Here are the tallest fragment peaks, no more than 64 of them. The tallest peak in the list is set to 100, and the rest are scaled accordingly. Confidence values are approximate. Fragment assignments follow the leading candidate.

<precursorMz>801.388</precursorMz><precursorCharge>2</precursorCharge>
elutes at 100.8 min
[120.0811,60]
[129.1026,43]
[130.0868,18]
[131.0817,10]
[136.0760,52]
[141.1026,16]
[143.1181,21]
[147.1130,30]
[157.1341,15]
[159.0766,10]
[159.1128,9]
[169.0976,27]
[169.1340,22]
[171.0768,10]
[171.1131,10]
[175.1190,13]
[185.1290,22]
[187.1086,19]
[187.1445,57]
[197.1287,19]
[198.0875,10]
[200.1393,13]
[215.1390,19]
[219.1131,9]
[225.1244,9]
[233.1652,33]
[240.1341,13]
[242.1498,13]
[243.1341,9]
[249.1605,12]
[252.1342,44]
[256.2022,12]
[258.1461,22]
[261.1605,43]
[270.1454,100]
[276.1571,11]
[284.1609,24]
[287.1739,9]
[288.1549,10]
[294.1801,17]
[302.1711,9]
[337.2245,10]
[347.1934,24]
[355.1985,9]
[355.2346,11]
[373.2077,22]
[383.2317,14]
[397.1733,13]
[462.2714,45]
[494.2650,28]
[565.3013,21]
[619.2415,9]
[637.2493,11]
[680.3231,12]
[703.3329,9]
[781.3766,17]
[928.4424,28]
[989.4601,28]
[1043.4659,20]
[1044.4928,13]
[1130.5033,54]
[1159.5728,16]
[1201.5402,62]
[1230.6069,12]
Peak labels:
m/z 270.1454: b3-H2O+
m/z 1201.5402: y11+
m/z 120.0811: immonium F
m/z 187.1445: int. TI-CO
m/z 1130.5033: y10+
m/z 129.1026: y1-H2O+
m/z 147.1130: y1+
m/z 494.2650: y4+
m/z 928.4424: y8+
m/z 169.0976: b2-H2O+
m/z 347.1934: y3+
m/z 284.1609: int. STI-H2O
m/z 373.2077: int. STIA
m/z 258.1461: y2-H2O+
m/z 185.1290: int. IA
m/z 565.3013: y5+
m/z 1043.4659: y9+
m/z 187.1086: b2+
m/z 215.1390: int. TI
m/z 197.1287: int. TI-H2O
m/z 130.0868: y1-NH3+
m/z 781.3766: y7+
m/z 157.1341: int. IA-CO
m/z 383.2317: b4-H2O+
m/z 680.3231: y6+
m/z 276.1571: y2+
m/z 159.0766: int. AS
m/z 131.0817: int. AS-CO
m/z 288.1549: b3+
m/z 302.1711: int. STI
m/z 159.1128: a2+
m/z 219.1131: int. AF
Hits:
1) VSTIASDFTDAFAEK 99%
Modifications: none | Elemental formula: C71H108N16O26 | Explained intensity: 60% | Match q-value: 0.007 | Residues whose order the peaks leave open: V1-S2

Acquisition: Recorded for this sample: organism: Clostridium kluyveri-dominated enrichment culture; material: cell pellet; medium: mineral medium. Protein digestion was performed with trypsin. Tandem mass spectra were obtained on Q Exactive by means of HCD fragmentation.